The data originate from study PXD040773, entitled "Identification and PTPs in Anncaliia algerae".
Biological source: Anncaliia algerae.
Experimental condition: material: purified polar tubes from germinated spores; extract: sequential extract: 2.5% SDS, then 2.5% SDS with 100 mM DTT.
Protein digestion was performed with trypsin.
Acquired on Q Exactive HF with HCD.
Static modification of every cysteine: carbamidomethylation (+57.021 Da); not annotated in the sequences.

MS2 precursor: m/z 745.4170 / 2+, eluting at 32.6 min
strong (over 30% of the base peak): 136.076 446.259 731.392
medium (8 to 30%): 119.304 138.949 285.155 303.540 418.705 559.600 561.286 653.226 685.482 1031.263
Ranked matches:
#1 GLNYVLVAVDPTTK 0.90
Calculated monoisotopic mass: 1488.8188 Da; Precursor error: +0.4 ppm; Explained intensity: 58%; Species: Anncaliia algerae; Observed mass: 1488.819 Da
Fragment assignments: 446.26 [y4], 561.29 [y5], 731.39 [y7], 285.16 [b3], 136.08 [imm Y]